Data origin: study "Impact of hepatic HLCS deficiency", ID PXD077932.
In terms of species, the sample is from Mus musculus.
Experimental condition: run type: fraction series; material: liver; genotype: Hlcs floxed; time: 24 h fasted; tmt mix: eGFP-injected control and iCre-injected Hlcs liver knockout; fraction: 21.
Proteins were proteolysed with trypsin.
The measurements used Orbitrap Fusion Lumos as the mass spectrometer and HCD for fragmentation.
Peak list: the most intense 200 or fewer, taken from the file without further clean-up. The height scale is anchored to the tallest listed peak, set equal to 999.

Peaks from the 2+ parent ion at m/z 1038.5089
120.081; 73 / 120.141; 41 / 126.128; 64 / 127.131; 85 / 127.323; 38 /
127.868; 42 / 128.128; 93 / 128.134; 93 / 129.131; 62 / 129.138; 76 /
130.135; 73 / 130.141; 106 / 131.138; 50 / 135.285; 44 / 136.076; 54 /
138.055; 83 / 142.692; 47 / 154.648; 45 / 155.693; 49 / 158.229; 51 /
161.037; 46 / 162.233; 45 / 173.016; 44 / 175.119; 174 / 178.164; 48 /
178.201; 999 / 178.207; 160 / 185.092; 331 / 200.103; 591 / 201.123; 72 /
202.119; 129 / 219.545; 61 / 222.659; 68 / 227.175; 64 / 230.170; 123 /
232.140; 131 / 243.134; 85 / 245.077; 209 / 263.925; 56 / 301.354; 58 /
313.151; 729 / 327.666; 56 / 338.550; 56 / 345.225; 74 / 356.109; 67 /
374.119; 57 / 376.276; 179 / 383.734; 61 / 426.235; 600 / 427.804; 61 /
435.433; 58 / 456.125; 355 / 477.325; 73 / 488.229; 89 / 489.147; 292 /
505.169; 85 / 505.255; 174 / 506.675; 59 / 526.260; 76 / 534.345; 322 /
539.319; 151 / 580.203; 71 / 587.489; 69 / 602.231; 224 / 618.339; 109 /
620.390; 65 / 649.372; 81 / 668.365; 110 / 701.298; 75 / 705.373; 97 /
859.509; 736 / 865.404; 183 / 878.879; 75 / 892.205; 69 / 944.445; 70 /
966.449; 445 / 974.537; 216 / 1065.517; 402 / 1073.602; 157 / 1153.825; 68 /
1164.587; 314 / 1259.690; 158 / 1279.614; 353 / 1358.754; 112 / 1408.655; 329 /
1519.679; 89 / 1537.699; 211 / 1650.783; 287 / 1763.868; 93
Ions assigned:
mz,ion
126.128,tag reporter
127.131,tag reporter
128.128,tag reporter
128.134,tag reporter
129.131,tag reporter
129.138,tag reporter
130.135,tag reporter
130.141,tag reporter
131.138,tag reporter
175.119,y1
185.092,b2
200.103,int AQ
201.123,int VT
227.175,int LL
232.140,y2
243.134,int LE
245.077,int ED
313.151,b3
345.225,y3
356.109,int EED-H2O
374.119,int EED
426.235,b4
488.229,y4-NH3
505.255,y4
539.319,b5
618.339,y5
668.365,b6
705.373,y6
865.404,y7
966.449,y8
1065.517,y9
1164.587,y10
1279.614,y11
1408.655,y12
1519.679,y13-H2O
1537.699,y13
1650.783,y14
1763.868,y15
Matches:
1. (ac)-AAQLLEEDVVTC(cam)SIC(cam)LGR [confident]
Share of listed intensity explained: 53%; Bonds covered: 16 of 17; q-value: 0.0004; Source protein: E3 ubiquitin-protein ligase TRIM65 (Trim65, Q8BFW4); Protein positions: 2-19